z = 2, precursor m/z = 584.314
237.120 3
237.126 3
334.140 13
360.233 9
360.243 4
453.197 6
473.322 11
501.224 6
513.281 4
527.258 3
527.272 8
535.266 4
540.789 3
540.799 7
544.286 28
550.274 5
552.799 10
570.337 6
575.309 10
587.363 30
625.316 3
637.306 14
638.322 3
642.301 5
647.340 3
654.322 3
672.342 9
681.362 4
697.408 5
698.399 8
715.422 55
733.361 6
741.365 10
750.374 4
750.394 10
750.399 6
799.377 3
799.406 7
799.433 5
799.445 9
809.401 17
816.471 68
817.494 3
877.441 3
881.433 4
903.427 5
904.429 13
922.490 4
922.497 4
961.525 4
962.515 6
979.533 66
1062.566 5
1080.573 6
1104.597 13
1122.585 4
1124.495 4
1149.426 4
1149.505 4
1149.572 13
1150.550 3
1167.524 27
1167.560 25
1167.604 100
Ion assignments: 360.233: y3 +GKR, 473.322: y4 +I, 587.363: y5 +N, 715.422: y6 +Q, 816.471: y7 +T, 979.533: y8 +Y, 1080.573: y9 +T, 540.789: y9^2, 453.197: b4, 570.337: y5-17, 698.399: y6-17, 799.445: y7-17, 961.525: y8-18, 962.515: y8-17, 1062.566: y9-18, 334.140: b3-18, 575.309: prec-18^2
ID: STYTQNIGKR, 99%
Modifications: none | Molecular formula: C49H82N16O17 | Calculated monoisotopic mass: 1166.6044 Da | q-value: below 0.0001 | Residues whose order the peaks leave open: G8-R10
Another precursor seems to contribute: VM(+15.99)IHQPSGGAR/2 at m/z 584.80, with 544.286: y6, 625.316: b5, 672.342: y7, 809.401: b7, 922.490: y9

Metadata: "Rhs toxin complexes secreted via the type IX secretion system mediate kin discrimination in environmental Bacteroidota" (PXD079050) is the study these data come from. The material is from Chryseobacterium nematophagum. Conditions of this sample: material: culture supernatant (secreted proteins); time: overnight culture; extract: TCA precipitation. Protease used: trypsin. Mass spectrometer: timsTOF HT.